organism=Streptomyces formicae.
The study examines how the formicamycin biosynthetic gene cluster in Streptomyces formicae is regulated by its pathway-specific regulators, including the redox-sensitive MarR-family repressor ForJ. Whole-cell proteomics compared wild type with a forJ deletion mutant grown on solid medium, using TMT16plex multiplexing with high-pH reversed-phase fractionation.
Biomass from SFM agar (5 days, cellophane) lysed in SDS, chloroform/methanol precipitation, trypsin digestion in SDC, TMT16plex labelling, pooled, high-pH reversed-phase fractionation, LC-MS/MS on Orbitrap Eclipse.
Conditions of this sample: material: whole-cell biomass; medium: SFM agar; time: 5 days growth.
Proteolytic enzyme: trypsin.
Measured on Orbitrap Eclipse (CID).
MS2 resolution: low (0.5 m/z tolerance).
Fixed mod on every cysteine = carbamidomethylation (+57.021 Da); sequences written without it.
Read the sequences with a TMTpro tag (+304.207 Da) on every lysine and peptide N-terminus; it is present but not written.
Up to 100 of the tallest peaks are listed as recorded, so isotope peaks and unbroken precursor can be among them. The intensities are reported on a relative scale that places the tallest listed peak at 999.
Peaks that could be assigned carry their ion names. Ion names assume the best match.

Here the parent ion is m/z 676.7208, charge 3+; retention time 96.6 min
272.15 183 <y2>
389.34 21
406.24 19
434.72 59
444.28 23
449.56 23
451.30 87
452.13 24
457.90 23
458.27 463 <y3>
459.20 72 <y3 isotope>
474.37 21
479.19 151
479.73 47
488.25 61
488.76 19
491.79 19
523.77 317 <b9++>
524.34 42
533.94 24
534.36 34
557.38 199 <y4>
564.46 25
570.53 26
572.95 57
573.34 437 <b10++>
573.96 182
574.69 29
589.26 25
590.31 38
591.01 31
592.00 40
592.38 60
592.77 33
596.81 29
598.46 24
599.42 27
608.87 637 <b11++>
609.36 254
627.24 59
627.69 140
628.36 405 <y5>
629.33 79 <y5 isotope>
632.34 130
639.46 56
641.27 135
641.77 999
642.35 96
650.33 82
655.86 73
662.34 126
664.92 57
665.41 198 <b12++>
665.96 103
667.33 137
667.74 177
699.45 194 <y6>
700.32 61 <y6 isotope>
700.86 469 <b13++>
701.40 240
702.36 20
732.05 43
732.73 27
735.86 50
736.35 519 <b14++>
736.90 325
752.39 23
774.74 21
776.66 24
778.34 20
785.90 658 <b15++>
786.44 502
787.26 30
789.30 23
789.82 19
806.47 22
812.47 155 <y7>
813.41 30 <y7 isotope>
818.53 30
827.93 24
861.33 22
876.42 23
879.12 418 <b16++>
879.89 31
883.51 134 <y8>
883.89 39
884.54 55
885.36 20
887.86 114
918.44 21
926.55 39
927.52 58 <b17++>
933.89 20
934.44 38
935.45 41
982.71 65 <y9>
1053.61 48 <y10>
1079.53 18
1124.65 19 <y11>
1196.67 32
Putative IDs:
- GSPGVTTAAVALAAVWPR, 0.99
Precursor mass error: -4.1 ppm; Bonds covered: 11 of 17; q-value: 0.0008; From protein: Uncharacterized protein (KY5_4675, A0A291QE07); Species: Streptomyces formicae; Order not shown by the fragments: G1-T7